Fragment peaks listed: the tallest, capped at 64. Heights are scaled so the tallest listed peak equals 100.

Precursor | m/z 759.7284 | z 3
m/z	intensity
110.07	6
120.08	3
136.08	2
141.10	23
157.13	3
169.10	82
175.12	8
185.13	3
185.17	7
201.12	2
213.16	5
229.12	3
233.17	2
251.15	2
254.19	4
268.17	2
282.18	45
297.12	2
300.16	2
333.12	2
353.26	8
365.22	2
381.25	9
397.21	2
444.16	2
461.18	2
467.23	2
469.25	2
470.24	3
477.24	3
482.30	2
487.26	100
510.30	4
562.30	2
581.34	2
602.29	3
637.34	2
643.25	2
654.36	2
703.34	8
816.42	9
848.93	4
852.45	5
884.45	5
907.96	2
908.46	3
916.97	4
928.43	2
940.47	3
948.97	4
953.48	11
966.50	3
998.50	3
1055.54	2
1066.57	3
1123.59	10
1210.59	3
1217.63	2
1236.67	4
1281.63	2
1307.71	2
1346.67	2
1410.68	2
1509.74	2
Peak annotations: 175.12 (y1 +R), 487.26 (y4 +PSQ), 602.29 (y5 +D), 703.34 (y6 +T), 816.42 (y7 +L), 953.48 (y8 +H), 477.24 (y8²⁺), 1066.57 (y9 +L), 1123.59 (y10 +G), 562.30 (y10²⁺), 1236.67 (y11 +L), 1307.71 (y12 +A), 654.36 (y12²⁺), 848.93 (y16²⁺), 884.45 (y17²⁺ +A), 948.97 (y18²⁺ +E), 998.50 (y19²⁺ +V), 169.10 (b2 +PA), 282.18 (b3 +I), 381.25 (b4 +V), 510.30 (b5 +E), 581.34 (b6 +A), 469.25 (y4-H2O), 470.24 (y4-NH3), 852.45 (y17-CH4SO²⁺), 916.97 (y18-CH4SO²⁺), 966.50 (y19-CH4SO²⁺), 141.10 (a2), 254.19 (a3), 353.26 (a4), 482.30 (a5), 157.13 (AI-CO internal), 185.13 (AI internal), 185.17 (IV-CO internal), 201.12 (VE-CO internal), 213.16 (IV internal), 229.12 (VE internal), 251.15 (LH internal), 300.16 (VEA internal), 333.12 (GM[Oxidation]Q internal), 467.23 (HLTD internal), 110.07 (H immonium)
Best hit: PAIVEAGGM[Oxidation]QALGLHLTDPSQR, high
Formula: C97H161N29O32S; Monoisotopic mass: 2276.1583 Da; Error: +2.2 ppm; Matched intensity: 90%; Bonds covered: 15 of 21; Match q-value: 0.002; From protein: Catenin beta-1 (CTNNB1, P35222); Taxon: Homo sapiens; Neutral mass: 2276.163 Da

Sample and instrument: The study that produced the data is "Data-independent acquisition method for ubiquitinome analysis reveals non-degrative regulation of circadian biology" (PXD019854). The sample analysed here came from Homo sapiens. The study develops a data-independent acquisition workflow for antibody-enriched diGly (ubiquitin remnant) peptides and applies it to TNF signaling and the circadian ubiquitinome in human cell lines. Sample conditions: strain: U2OS; material: cells; treatment: MG132 (proteasome inhibitor); dose: 10 µM; time: 4 h; medium: DMEM with 10% fetal bovine serum; extract: diGly (K-ε-GG) antibody enrichment; fraction: pool P1. Cleavage enzyme: trypsin. For these measurements the instrument was Q Exactive and fragmentation was done by HCD.